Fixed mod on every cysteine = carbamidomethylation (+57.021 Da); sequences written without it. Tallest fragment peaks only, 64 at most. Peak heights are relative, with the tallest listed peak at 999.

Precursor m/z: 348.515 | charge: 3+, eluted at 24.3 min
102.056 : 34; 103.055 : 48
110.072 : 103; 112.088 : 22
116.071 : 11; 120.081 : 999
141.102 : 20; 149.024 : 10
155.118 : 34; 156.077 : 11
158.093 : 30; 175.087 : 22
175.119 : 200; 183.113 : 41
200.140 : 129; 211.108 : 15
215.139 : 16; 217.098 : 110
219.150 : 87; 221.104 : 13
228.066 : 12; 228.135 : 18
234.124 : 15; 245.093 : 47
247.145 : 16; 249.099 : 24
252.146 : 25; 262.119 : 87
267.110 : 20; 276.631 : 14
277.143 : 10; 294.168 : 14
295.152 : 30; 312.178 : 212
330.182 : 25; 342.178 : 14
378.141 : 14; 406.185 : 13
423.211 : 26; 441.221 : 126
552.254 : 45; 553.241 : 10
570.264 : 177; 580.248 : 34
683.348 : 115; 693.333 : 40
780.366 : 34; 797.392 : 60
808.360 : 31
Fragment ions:
175.12: y1
312.18: y2
441.22: y3
570.26: y4
683.35: y5
342.18: y5++
797.39: y6
247.15: b2
158.09: y1-NH3
294.17: y2-H2O
295.15: y2-NH3
423.21: y3-H2O
552.25: y4-H2O
553.24: y4-NH3
276.63: y4-H2O++
780.37: y6-NH3
219.15: a2
200.14: int NL-CO
228.14: int NL
234.12: int FN-CO
249.10: int EH-H2O
262.12: int FN
267.11: int EH
102.06: Imm-E
110.07: Imm-H
112.09: Imm-R-NH3
120.08: Imm-F
Candidates:
1) VFNLEEHR, 0.99
Bond coverage: 6 of 7 | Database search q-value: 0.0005 | From protein: Histidine-rich glycoprotein (hrg, A0A915VF08) | Position in protein: 246-253 | Protein's organism: Equus caballus | Observed mass: 1042.523 Da | Residues the ladder does not order: V1-F2

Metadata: The biological material was derived from Equus caballus. Sample conditions: material: synovial fluid; extract: native (no depletion). Protein digestion was performed with trypsin. Instrument used: Q Exactive.